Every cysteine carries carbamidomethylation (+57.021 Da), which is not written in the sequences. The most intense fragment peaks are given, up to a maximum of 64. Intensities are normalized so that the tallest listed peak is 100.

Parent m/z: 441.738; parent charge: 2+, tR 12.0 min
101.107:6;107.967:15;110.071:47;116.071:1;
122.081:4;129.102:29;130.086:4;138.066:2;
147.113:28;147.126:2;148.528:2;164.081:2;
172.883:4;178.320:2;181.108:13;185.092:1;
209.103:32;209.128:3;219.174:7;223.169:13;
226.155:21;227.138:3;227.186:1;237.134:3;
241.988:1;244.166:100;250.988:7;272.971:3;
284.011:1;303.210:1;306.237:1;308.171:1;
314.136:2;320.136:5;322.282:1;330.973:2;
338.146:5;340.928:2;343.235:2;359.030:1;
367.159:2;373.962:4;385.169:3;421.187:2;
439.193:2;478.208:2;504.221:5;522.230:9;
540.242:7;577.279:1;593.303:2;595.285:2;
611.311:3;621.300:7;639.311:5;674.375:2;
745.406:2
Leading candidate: HAETTVPK
Confidence: confident
Elemental formula: C38H63N11O13 | Calculated monoisotopic mass: 881.4607 Da | Precursor neutral mass: 881.461 Da
Identified fragments: y2 = 244.166, H immonium = 110.071, b2 = 209.103, y1-H2O = 129.102, y1 = 147.113, y2-H2O = 226.155, a2 = 181.108, b5-H2O = 522.230, b6-H2O = 621.300, b5 = 540.242, K immonium = 101.107, b3-H2O = 320.136, b3 = 338.146, b6 = 639.311, y1-NH3 = 130.086, y2-NH3 = 227.138, a6 = 611.311, y6 = 674.375, b4-H2O = 421.187, y7 = 745.406, b4 = 439.193, y3 = 343.235

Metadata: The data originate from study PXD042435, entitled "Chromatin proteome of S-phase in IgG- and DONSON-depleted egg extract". The sample was obtained from Xenopus laevis. Replicating chromatin from Xenopus laevis egg extract was isolated in mid S-phase to test the role of DONSON in DNA replication. Extract was immunodepleted with control IgG or DONSON antibodies, and the chromatin proteome was analysed by mass spectrometry after gel fractionation. Sample details: material: egg extract replicating chromatin; fraction: band 04. For digestion, trypsin was used. Measurements were performed with Orbitrap Fusion Lumos as the instrument.